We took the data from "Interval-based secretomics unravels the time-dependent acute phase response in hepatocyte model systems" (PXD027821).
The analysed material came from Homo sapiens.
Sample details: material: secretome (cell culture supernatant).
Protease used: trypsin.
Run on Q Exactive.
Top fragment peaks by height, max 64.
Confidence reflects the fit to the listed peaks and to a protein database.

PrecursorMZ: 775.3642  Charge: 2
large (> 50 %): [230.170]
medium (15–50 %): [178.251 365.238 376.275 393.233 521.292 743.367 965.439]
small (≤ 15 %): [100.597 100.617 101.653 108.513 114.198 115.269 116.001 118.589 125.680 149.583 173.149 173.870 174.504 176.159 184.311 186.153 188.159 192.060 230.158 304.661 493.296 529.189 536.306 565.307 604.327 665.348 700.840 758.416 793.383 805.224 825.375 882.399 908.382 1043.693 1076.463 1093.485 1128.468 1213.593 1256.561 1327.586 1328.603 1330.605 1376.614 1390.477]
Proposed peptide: (+229.16)-YQM(+15.99)GC(+57.02)EC(+57.02)K(+229.16)
Confidence: 0.99
Mass error: -0.1 ppm; Intensity explained: 59%; Backbone bonds with an ion: 7 of 7; Species: Homo sapiens; Residues the ladder does not order: none
Identified fragments: {"376.275": "y1", "536.306": "y2", "665.348": "y3", "825.375": "y4", "882.399": "y5", "393.233": "b1", "521.292": "b2", "965.439": "y6-CH4SO", "604.327": "b3-CH4SO", "365.238": "a1", "493.296": "a2", "743.367": "precursor-CH4SO²⁺", "230.170": "cleaved tag"}